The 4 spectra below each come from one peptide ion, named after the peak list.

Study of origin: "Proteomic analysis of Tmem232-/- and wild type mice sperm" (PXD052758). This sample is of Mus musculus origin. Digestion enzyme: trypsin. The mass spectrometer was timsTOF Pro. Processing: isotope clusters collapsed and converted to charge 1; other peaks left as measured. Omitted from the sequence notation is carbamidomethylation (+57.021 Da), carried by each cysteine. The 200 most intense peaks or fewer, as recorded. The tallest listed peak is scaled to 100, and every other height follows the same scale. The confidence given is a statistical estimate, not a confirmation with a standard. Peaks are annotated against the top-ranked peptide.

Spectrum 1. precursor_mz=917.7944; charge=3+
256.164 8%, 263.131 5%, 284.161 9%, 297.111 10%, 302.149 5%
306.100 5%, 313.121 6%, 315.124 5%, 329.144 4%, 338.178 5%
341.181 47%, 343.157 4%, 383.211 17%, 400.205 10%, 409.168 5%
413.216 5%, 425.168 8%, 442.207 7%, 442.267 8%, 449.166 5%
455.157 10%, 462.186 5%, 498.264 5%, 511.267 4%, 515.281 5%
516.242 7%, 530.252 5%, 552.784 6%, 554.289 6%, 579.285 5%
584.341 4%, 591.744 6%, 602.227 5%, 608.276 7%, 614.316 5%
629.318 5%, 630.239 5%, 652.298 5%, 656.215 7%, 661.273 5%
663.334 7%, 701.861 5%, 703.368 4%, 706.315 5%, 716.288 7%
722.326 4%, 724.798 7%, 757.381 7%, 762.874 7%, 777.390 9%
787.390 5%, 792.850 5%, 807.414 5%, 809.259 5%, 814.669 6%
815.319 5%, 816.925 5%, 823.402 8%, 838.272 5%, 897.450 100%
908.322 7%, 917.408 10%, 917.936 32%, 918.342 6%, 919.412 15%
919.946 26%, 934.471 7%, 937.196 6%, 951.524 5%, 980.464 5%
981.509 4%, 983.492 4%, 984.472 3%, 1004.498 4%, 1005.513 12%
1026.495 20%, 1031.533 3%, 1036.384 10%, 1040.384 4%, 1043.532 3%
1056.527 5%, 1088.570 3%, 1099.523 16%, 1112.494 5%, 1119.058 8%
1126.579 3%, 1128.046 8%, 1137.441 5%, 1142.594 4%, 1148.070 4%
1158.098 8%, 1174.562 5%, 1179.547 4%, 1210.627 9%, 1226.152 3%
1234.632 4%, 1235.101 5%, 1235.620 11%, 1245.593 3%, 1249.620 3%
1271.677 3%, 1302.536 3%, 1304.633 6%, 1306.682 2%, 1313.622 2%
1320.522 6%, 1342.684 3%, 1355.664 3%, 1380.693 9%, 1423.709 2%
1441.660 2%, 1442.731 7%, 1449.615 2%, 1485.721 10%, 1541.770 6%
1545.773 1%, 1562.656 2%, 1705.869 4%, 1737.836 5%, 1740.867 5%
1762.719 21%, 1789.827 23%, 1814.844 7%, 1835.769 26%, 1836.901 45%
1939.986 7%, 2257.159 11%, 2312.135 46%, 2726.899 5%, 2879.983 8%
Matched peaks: y_3 +AHR 383.211; y_9 897.450; y_10 +E 1026.495; y_12 +AL 1210.627; y_21(2+) 934.471; y_23(2+) +AA 1005.513; y_25(2+) +ST 1099.523; y_26(2+) +G 1128.046; y_27 +G 2312.135; y_29(2+) +GV 1234.632; b_3 +[Acetyl]-AAV 284.161; b_4 +G 341.181; b_7 +VGG 554.289; b_20 1541.770; y_13-H2O 1249.620; y_15-H2O 1423.709; y_26-H2O(2+) 1119.058; y_27-NH3(2+) 1148.070; b_23-H2O 1836.901; a_3 256.164
Best hit: [Acetyl]-AAVGVGGSTAAAGAGAVSSGALEPGSTTAAHR - 90%
From protein: UDP-galactose translocator (Slc35a2, Q9R0M8)
Precursor neutral mass: 2750.361 Da
Order taken from the database: A1-V3, S8-T9, A12-G20, A21-L22, P24-A29, A30-R32

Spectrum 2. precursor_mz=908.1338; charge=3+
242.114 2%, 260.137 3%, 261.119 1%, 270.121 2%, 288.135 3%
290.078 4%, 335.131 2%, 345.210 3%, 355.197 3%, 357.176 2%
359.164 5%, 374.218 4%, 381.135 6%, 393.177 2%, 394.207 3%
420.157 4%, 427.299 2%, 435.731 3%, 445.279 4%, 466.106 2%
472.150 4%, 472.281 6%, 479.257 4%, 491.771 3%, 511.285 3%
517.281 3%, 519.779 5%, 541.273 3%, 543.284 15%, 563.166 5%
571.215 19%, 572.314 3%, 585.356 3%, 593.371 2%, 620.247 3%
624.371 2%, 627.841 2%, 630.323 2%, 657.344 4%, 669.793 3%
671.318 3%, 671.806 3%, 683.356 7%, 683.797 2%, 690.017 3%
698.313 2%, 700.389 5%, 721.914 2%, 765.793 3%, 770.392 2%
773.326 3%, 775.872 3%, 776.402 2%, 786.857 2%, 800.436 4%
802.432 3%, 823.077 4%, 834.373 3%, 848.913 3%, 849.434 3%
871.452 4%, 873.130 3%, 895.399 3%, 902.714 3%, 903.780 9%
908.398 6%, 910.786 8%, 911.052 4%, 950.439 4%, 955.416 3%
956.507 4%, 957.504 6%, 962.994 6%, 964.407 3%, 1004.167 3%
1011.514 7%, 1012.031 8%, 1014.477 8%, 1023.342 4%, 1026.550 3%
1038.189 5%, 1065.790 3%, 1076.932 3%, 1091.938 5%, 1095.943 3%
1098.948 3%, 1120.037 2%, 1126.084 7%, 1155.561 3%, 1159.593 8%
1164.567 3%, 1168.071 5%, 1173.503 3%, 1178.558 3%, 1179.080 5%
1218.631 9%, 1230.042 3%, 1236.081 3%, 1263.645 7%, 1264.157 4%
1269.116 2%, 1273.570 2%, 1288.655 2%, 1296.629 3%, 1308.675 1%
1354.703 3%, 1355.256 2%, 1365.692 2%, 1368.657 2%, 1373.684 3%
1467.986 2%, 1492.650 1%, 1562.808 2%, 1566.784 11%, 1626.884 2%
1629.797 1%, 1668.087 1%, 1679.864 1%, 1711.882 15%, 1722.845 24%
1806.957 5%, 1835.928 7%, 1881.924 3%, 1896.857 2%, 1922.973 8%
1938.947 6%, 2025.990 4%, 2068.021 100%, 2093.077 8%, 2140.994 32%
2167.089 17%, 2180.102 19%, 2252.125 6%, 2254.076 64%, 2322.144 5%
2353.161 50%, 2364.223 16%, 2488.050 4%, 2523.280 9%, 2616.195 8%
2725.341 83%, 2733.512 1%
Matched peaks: y_5 593.371; y_9 1026.550; y_15 1722.845; y_16 +I 1835.928; y_17 +S 1922.973; y_18(2+) +V 1011.514; y_19 +A 2093.077; y_20 +S 2180.102; y_21(2+) +A 1126.084; y_22 +L 2364.223; b_2 +TW 288.135; b_5 +ALA 543.284; b_6 +S 630.323; b_8 +AV 800.436; b_13 1354.703; b_24(2+) 1288.655; b_2-H2O 270.121; b_7-H2O 683.356; a_2 260.137
Best hit: TWALASAVSIPEQDNIACTTPHVLK - 90%
From protein: Immunoglobulin superfamily containing leucine-rich repeat protein (Islr, Q6GU68)
Precursor neutral mass: 2721.380 Da
Order taken from the database: T1-W2, P11-Q13, D14-I16, A17-T20, P21-L24

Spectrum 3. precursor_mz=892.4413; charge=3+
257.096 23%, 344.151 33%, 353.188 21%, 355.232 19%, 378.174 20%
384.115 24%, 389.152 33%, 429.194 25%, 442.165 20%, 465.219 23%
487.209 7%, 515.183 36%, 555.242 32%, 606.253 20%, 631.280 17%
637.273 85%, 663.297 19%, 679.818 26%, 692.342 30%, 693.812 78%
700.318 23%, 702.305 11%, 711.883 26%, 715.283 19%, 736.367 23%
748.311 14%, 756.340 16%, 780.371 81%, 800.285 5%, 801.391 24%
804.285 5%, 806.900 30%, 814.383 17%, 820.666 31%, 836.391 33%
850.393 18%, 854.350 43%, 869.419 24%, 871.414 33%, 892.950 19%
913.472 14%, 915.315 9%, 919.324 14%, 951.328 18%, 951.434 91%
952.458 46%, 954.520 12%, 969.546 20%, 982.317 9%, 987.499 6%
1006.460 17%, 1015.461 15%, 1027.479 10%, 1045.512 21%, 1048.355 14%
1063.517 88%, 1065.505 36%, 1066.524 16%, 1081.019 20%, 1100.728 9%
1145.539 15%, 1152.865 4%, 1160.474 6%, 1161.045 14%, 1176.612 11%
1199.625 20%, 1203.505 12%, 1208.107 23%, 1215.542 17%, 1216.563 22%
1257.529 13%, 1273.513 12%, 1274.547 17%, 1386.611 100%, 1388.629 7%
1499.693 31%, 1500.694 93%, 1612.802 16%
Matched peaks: y_3 +CAK 378.174; y_4 +S 465.219; y_7 +GGL 692.342; y_9 +GS 836.391; y_12 +IGG 1063.517; y_13 +I 1176.612; y_23(2+) 1161.045; b_3 +LLQ 355.232; b_11 1273.513; b_11(2+) 637.273; b_12 +L 1386.611; b_12(2+) 693.812; b_13 +I 1499.693; b_14 +I 1612.802; b_14(2+) 806.900; y_12-H2O 1045.512; y_24-NH3(2+) 1216.563
Best hit: LLQDDSAHDYDLIIIGGGSGGLSCAK - 90%
From protein: Thioredoxin reductase 3 (Txnrd3, Q99MD6)
Precursor neutral mass: 2674.302 Da
Order taken from the database: L1-Q3, D4-D11, I15-G17, G18-S19, G20-L22, C24-K26

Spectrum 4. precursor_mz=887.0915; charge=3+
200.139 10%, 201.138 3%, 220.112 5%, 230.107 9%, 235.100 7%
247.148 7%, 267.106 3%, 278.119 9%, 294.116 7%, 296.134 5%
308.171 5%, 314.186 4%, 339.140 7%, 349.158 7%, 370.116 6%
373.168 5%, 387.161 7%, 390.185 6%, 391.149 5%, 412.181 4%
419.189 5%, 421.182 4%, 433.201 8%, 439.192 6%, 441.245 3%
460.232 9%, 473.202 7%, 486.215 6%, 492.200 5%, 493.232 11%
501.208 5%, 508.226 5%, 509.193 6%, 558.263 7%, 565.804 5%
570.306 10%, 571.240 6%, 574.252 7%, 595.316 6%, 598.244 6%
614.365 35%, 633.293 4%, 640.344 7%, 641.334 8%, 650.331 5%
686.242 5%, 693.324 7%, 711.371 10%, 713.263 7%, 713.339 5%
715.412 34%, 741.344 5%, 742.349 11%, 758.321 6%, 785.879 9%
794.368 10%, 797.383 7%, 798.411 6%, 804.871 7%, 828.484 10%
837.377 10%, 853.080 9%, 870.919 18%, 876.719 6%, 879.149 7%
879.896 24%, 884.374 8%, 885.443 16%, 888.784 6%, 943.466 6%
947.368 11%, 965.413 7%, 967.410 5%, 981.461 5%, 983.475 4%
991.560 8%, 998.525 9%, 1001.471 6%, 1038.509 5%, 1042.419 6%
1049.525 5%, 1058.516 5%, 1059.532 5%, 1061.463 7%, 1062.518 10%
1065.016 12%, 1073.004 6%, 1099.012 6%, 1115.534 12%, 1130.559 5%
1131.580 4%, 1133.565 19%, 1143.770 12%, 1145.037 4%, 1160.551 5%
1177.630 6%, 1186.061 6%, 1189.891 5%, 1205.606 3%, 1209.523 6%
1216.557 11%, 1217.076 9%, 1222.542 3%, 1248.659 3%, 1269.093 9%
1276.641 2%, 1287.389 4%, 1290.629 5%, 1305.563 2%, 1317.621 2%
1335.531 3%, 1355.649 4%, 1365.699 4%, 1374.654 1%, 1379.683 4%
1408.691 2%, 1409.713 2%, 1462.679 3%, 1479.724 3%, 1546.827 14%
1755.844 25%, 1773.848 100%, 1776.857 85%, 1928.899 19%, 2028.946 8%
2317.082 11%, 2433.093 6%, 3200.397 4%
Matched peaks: y_6 742.349; y_14(2+) 879.896; y_16 +AV 1928.899; y_18(2+) +TV 1065.016; y_19(2+) +T 1115.534; y_20 +S 2317.082; y_21(2+) +D 1216.557; b_10 1038.509; b_4-H2O 412.181; b_7-H2O 713.339; a_2 200.139
Best hit: NLDSTTVAVHGEEIYCKSCYGKK - 90%
From protein: Cysteine and glycine-rich protein 1 (Csrp1, P97315)
Precursor neutral mass: 2658.253 Da
Order taken from the database: N1-L2, T6-V7, A8-V9, G11-K17, S18-K23